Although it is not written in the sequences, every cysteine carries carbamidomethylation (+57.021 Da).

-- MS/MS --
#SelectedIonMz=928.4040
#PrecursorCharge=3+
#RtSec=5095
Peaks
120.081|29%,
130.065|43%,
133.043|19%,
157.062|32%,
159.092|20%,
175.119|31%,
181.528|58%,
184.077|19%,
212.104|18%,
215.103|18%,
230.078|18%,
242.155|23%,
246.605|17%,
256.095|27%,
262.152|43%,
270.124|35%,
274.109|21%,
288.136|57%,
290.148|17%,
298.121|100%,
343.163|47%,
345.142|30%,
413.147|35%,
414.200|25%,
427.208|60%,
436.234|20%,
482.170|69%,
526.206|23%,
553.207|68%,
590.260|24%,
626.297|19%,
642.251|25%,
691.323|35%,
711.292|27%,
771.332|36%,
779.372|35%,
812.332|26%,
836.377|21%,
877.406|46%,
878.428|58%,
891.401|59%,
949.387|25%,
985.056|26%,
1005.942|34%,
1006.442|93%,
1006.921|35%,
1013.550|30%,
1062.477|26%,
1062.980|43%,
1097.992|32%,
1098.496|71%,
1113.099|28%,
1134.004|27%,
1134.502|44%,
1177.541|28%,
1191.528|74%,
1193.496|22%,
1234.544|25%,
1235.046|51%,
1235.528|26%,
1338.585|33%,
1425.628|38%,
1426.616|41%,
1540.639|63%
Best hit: EWDSAAINDLQDSFGQEWTYHDR
How sure: secure, 99%
Modified residues: none; Formula: C122H167N33O43; Calculated mass: 2782.1896 Da; Mass error: +0.2 ppm; Share of listed intensity explained: 55%; Bond coverage: 17 of 22
Peak annotations: y1 at 175.119 | y2 at 290.148 | y3 at 427.208 | y4 at 590.260 | y5 at 691.323 | y6 at 877.406 | y7 at 1006.442 | y8 at 1134.502 | y9 at 1191.528 | y10 at 1338.585 | y11 at 1425.628 | y12 at 1540.639 | y14(2+) at 891.401 | y16(2+) at 1005.942 | y17(2+) at 1062.477 | y18(2+) at 1097.992 | y21(2+) at 1234.544 | b2-H2O at 298.121 | b3-H2O at 413.147 | b6-H2O at 642.251 | b10-NH3 at 1098.496 | a2 at 288.136 | int ND at 230.078 | int IND at 343.163 | int DSAA at 345.142 | int AIND at 414.200 | immonium F at 120.081 | immonium W at 159.092 | y17(2+) isotope at 1062.980 | y21(2+) isotope at 1235.046

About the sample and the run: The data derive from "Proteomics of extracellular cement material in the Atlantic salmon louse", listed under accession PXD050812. Sample from Lepeophtheirus salmonis. Cement dissected from adult female lice, SDS-PAGE with colloidal Coomassie, 100 kDa band excised, in-gel reduction, alkylation and trypsin digestion; nanoLC C18 Orbitrap Eclipse with FAIMS, DDA. Sample conditions: material: cement (egg string material); time: adult female; extract: SDS-PAGE gel band at 100 kDa. The digest was prepared with trypsin. Note that the data were acquired on Orbitrap Eclipse with HCD fragmentation.